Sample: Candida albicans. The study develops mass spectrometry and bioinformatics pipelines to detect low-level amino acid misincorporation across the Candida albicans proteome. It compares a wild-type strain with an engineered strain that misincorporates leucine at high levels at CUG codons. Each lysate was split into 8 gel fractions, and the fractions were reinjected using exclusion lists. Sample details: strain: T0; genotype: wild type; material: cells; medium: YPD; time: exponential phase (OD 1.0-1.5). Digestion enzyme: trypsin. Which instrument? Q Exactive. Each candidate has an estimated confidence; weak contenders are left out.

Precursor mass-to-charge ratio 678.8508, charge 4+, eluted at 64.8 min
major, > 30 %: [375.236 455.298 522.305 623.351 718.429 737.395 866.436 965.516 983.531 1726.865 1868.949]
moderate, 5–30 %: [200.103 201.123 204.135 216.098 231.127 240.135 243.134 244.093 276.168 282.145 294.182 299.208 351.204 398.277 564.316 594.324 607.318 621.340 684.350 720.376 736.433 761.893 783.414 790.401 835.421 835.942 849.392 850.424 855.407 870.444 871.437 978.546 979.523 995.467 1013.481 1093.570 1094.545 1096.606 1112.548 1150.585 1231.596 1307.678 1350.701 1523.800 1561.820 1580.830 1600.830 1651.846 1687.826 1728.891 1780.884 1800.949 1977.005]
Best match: EKHEGGFDLVHIKD(cam)ALENTFVTR (0.25); alternatively EKHEGGFDLVHIK(cam)DALENTFVTR (0.10)
The fragments leave the site open.
Measured neutral mass: 2711.374 Da
Interpreted peaks for the first candidate:
b2-H2O+: 240.135
int EGG: 244.093
y2+: 276.168
y3+: 375.236
y4+: 522.305
y5+: 623.351
y6-NH3+: 720.376
y6+: 737.395
y7+: 866.436
y8+: 979.523
b9-H2O+: 995.467
b9+: 1013.481
b10+: 1112.548
y20-H2O++: 1150.585
b11-H2O+: 1231.596
y11+: 1350.701
y13+: 1600.830